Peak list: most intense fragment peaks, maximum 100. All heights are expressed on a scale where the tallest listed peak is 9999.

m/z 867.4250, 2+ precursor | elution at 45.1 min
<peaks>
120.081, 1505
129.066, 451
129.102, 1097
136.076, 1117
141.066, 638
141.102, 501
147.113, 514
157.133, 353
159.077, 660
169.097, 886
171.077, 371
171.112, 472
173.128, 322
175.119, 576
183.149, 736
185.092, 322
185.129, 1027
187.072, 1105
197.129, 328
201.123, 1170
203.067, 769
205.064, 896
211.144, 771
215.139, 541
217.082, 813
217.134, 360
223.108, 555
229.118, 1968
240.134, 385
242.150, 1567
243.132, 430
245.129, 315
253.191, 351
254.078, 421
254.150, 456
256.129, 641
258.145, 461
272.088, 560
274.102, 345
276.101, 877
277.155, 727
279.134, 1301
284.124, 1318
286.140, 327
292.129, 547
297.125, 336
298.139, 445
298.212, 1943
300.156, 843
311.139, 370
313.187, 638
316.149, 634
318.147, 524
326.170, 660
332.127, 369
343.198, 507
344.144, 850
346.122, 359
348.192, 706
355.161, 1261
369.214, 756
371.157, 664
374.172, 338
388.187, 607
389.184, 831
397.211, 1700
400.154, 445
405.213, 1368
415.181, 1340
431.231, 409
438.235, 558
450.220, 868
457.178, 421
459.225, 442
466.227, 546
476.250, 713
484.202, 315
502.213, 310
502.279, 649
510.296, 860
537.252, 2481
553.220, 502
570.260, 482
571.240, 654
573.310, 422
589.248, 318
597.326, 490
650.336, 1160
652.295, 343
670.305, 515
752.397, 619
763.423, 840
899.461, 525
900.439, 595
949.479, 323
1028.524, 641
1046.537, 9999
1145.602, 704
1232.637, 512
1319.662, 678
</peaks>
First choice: ADLDSSVPADIISSTDK
Confidence: 0.99
Mods: none | Calculated monoisotopic mass: 1732.8367 Da | Precursor error: -0.7 ppm | Explained intensity: 41% | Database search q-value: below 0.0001 | Source protein: 2-oxoglutarate dehydrogenase complex component E1 (Ogdh, Q60597) | Residues: 155-171 | Peptide ends: one end was not made by the enzyme | Order not fixed by the main ion series: A1-D2, A9-D10, S14-D16
Fragment assignments: y1 = 147.113 | y4 = 450.220 | y5 = 537.252 | y6 = 650.336 | y7 = 763.423 | y9 = 949.479 | y10 = 1046.537 | y11 = 1145.602 | y11++ = 573.310 | y12 = 1232.637 | y13 = 1319.662 | b2 = 187.072 | b3 = 300.156 | b4 = 415.181 | b5 = 502.213 | b6 = 589.248 | y1-H2O = 129.102 | y10-H2O = 1028.524 | b5-H2O = 484.202 | b6-H2O = 571.240 | b7-H2O = 670.305 | a2 = 159.077 | PAD internal = 284.124 | LDS-H2O internal = 298.139 | LDS internal = 316.149 | DLD internal = 344.144 | PADI internal = 397.211 | PADII internal = 510.296 | PADIIS internal = 597.326

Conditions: The sample material stems from Mus musculus. Experimental condition: material: kidney mitochondrial membranes; genotype: Ndufs4 knockout (-/-); health: Leigh syndrome model; time: age 4-5 weeks. The protease here was trypsin. MS/MS on Q Exactive HF, fragmentation by HCD.